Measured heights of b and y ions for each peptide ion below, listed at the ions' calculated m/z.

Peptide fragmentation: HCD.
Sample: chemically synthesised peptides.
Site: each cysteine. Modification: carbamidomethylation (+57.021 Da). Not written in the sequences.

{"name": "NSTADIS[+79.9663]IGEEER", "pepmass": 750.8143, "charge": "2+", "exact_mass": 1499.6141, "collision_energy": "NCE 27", "MZ": [619.268,899.351,202.082,1127.462,489.194,732.352,1198.499,1012.435,433.204,303.130,1299.546,175.119,602.278,304.162,650.277,562.247], "RelativeIntensity": [100,72,42,31,27,26,25,18,14,13,13,12,12,10,10,9], "ann": ["y5","y7","b2","y9","b5","y6","y10","y8","y3","b3","y11","y1","b6","y2","y11^2+","y4"]}

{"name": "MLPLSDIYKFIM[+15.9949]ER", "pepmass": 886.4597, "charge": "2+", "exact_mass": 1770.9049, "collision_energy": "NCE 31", "MZ": [764.397,1002.508,1317.651,245.132,659.329,711.349,1527.788,839.444,820.939,342.185,1115.592,1230.619,175.119,564.281,715.871,1430.735,451.197,657.328,615.813,770.412], "RelativeIntensity": [100,11,9,8,8,8,8,7,6,4,4,4,3,3,3,3,2,2,1,1], "ann": ["y12^2+","y7","y10","b2","y10^2+","y5","y12","y6","y13^2+","b3","y8","y9","y1","y4","y11^2+","y11","y3","b6","y9^2+","b7"]}

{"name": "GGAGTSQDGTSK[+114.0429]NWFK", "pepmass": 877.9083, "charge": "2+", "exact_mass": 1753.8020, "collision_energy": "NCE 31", "MZ": [1196.569,1081.542,294.181,594.303,923.473,1411.660,480.261,820.887,147.113,344.156,1324.628,836.441,1024.521,785.368,243.109,674.274,706.334,186.087,756.857,1512.708,731.321,1161.513,559.247,1461.635,431.188,849.398,115.050], "RelativeIntensity": [100,93,56,55,52,48,34,31,30,29,28,25,24,21,20,20,17,14,10,10,8,8,7,7,6,6,4], "ann": ["y9","y8","y2","y4","y6","y11","y3","y14^2+","y1","b5","y10","y5","y7","y13^2+","b4","b8","y11^2+","b3","y12^2+","y12","b14^2+","b12","b7","b14","b6","y15^2+","b2"]}

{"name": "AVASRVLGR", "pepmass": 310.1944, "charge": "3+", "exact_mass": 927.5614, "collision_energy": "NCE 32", "MZ": [379.735,444.293,175.119,345.224,429.269,232.140,171.113,344.217,584.352,300.701], "RelativeIntensity": [100,39,30,29,19,15,13,12,11,5], "ann": ["y7^2+","y4","y1","y3","y8^2+","y2","b2","y6^2+","b6","y5^2+"]}

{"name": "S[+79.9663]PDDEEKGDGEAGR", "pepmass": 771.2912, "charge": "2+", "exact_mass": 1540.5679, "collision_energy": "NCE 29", "MZ": [687.792,639.266,581.752,661.290,489.242,789.385,918.428,1162.497,303.178,1047.470,524.239,495.112,1053.341,1239.405], "RelativeIntensity": [100,42,34,23,18,12,10,10,8,7,5,4,4,4], "ann": ["y13^2+","y12^2+","y11^2+","y7","y5","y8","y9","y11","y3","y10","y10^2+","b4","b9","b11"]}

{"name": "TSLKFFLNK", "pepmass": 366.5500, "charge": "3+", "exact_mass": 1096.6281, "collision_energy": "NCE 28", "MZ": [668.377,261.156,796.472,374.240,521.308,398.739,498.797,147.113,189.087,455.281,577.334,187.624,430.266,724.403], "RelativeIntensity": [100,64,48,43,42,38,38,26,17,15,5,2,2,2], "ann": ["y5","y2","y6","y3","y4","y6^2+","y8^2+","y1","b2","y7^2+","b5","y3^2+","b4","b6"]}

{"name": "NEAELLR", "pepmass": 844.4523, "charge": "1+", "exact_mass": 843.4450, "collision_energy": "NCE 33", "MZ": [175.119,444.173,557.257,315.130,288.203,401.287], "RelativeIntensity": [100,95,49,35,23,9], "ann": ["y1","b4","b5","b3","y2","y3"]}

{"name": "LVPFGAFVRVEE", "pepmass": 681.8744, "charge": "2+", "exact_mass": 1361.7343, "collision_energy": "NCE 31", "MZ": [575.798,906.468,1150.589,1053.536,778.409,831.476,213.160,631.341,532.273,849.446,148.060,527.272,625.332], "RelativeIntensity": [100,51,24,21,13,9,8,8,7,7,4,2,2], "ann": ["y10^2+","y8","y10","y9","y6","b8","b2","y5","y4","y7","y1","y9^2+","y11^2+"]}

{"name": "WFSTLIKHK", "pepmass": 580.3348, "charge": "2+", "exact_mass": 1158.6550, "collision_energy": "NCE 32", "MZ": [826.515,147.113,284.172,973.583,412.267,334.155,487.295,638.435,525.351,739.482,421.187], "RelativeIntensity": [100,40,39,37,21,17,16,15,13,13,5], "ann": ["y7","y1","y2","y8","y3","b2","y8^2+","y5","y4","y6","b3"]}

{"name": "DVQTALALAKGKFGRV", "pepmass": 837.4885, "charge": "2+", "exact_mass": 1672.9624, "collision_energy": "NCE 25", "MZ": [663.394,862.526,730.441,779.975,1046.647,975.610,1159.731,791.489,699.367,666.411,628.330,515.246,812.451,478.277,343.161,883.488,444.209,1230.768,1331.816,1196.700,606.372,331.209,580.369,615.888], "RelativeIntensity": [100,76,73,70,69,61,57,56,51,49,48,45,39,32,29,27,25,23,23,20,16,14,14,13], "ann": ["y6","y8","y14^2+","y15^2+","y10","y9","y11","y7","b7","y13^2+","b6","b5","b8","y4","b3","b9","b4","y12","y13","b12","y5","y3","y11^2+","y12^2+"]}

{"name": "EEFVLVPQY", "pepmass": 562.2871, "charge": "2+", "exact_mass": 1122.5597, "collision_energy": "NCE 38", "MZ": [182.081,407.193,406.161,259.092,505.229,618.313,310.140], "RelativeIntensity": [100,81,68,38,33,29,18], "ann": ["y1","y3","b3","b2","b4","b5","y2"]}

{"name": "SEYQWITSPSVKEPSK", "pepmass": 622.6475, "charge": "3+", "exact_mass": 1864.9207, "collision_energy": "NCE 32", "MZ": [217.082,436.248,871.488,679.869,1059.568,331.198,530.288,479.764,586.830,958.520,380.145,588.335,825.430,147.113,1172.652,774.436,460.240,508.204,743.899,694.283,1358.731,687.404,234.145,387.721], "RelativeIntensity": [100,72,64,62,62,44,42,41,39,33,24,19,19,17,15,13,11,11,11,10,9,8,5,3], "ann": ["b2","y8^2+","y8","y12^2+","y10","y3","y10^2+","y9^2+","y11^2+","y9","b3","y5","y14^2+","y1","y11","y7","y4","b4","y13^2+","b5","y12","y6","y2","y7^2+"]}

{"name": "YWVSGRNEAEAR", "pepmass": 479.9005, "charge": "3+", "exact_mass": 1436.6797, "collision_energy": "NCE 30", "MZ": [544.776,637.815,495.242,246.156,350.150,175.119,451.726,446.236,689.321], "RelativeIntensity": [100,33,29,13,11,4,4,2,2], "ann": ["y10^2+","y11^2+","y9^2+","y2","b2","y1","y8^2+","y4","y6"]}